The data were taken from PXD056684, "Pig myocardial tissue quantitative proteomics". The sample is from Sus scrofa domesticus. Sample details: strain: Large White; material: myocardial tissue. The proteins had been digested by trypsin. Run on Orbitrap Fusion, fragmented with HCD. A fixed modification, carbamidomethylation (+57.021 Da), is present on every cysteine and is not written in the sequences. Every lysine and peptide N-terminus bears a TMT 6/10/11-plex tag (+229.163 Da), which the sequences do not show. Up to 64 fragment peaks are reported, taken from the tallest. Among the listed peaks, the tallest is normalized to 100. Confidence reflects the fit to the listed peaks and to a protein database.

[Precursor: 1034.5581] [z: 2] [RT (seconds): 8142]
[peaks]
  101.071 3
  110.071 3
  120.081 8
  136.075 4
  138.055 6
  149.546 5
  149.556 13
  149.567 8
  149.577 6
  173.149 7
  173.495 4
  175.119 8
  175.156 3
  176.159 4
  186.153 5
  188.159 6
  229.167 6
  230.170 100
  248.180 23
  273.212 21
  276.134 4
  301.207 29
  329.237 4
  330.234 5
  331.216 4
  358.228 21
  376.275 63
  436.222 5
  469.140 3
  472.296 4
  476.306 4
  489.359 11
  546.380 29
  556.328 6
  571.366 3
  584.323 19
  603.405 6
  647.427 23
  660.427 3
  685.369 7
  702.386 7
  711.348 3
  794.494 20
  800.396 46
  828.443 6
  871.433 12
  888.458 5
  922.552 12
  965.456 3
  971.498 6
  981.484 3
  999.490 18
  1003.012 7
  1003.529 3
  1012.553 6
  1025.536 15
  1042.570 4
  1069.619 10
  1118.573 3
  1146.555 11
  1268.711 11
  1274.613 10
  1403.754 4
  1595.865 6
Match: AGPETDAQFQFTGIK - confident
Calculated mass: 2067.1043 Da
Precursor mass error: -1.3 ppm
Share of listed intensity explained: 70%
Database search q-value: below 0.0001
From protein: ATP synthase membrane subunit k (ATP5MK, A0A4X1TN07)
Stretches of unproven order: P3-E4
Fragment assignments: 376.275 (y1) | 489.359 (y2) | 546.380 (y3) | 647.427 (y4) | 794.494 (y5) | 922.552 (y6) | 1069.619 (y7) | 1268.711 (y9) | 301.207 (b1) | 358.228 (b2) | 584.323 (b4) | 685.369 (b5) | 800.396 (b6) | 871.433 (b7) | 999.490 (b8) | 1146.555 (b9) | 1274.613 (b10) | 981.484 (b8-18) | 273.212 (a1) | 330.234 (a2) | 556.328 (a4) | 971.498 (a8) | 276.134 (int QF) | 101.071 (imm(Q)) | 120.081 (imm(F)) | 230.170 (whole tag)